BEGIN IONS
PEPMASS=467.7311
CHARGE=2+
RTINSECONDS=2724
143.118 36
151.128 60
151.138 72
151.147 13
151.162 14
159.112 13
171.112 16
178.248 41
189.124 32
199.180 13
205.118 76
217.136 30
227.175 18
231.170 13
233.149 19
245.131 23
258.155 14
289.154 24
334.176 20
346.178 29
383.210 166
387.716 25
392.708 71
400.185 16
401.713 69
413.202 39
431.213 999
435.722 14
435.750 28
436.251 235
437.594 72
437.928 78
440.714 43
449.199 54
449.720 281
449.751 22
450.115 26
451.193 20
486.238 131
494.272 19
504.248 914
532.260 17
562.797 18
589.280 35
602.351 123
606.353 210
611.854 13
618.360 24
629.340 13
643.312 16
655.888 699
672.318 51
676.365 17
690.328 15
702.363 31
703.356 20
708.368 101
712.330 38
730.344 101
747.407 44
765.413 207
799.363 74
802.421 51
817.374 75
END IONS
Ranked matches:
#1 MLTGTPESV (confidence 99%)
Elemental formula: C39H67N9O15S
Mass error: -0.1 ppm
Protein: Far upstream element-binding protein 1 (FUBP1, Q96AE4)
Organism: Homo sapiens
Precursor neutral mass: 933.448 Da
Matched peaks: y2 205.118 | a2 217.136 | b2 245.131 | b3 346.178 | y4-H2O 413.202 | y4 431.213 | b5-H2O 486.238 | b5 504.248 | y5 532.260 | y6 589.280 | y7-H2O 672.318 | y7 690.328 | b7-H2O 712.330 | b7 730.344 | b8-H2O 799.363 | b8 817.374

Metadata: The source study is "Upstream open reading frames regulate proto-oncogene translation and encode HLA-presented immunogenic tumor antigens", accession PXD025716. Organism: Homo sapiens. The sample: material: CD34-enriched hematopoietic progenitor cells from mobilized blood; clinical group: benign (no hematological malignancy); extract: HLA class I peptides (W6/32 immunoaffinity); method: nano-LC-MS/MS, Orbitrap Fusion Lumos, CID, positive. Take into account that no protease digestion was applied to these peptides. The data were collected using CID fragmentation.